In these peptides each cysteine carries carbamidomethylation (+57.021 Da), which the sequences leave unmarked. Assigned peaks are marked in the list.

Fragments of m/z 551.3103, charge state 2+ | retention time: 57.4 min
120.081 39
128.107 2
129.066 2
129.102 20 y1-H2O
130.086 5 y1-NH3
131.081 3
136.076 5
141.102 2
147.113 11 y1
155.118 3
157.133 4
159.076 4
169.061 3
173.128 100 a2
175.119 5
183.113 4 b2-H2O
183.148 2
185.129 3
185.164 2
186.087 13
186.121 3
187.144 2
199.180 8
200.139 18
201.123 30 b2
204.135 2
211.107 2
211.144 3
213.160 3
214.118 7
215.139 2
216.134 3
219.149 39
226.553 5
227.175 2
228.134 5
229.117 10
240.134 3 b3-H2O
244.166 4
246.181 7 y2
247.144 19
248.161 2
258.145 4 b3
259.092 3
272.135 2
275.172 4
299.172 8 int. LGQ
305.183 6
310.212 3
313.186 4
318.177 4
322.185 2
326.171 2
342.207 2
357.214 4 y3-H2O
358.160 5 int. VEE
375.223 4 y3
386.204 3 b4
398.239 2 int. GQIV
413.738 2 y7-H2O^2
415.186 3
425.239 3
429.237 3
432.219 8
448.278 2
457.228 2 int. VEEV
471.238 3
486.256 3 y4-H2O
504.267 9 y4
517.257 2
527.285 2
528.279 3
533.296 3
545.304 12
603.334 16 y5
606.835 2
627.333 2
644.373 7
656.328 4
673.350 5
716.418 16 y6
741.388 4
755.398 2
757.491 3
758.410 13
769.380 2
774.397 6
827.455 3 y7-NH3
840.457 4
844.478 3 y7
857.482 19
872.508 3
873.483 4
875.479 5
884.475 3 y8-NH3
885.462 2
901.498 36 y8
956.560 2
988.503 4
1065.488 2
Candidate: SLGQIVEEVK
Estimated confidence: 99%
Monoisotopic mass: 1100.6077 Da; Matched intensity: 43%; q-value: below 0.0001; From protein: S-layer protein (Ferpe_1923, H9UEM9); Residues: 368-377; Measured neutral mass: 1100.606 Da

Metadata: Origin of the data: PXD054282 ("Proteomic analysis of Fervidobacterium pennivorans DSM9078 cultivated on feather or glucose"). Sample: Fervidobacterium pennivorans DSM 9078. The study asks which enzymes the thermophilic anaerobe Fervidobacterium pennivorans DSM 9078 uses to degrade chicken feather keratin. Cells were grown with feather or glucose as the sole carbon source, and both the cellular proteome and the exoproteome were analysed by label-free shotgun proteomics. Sample details: strain: DSM 9078; genome: CP003260. Digestion: trypsin. MS used: Orbitrap Exploris 480.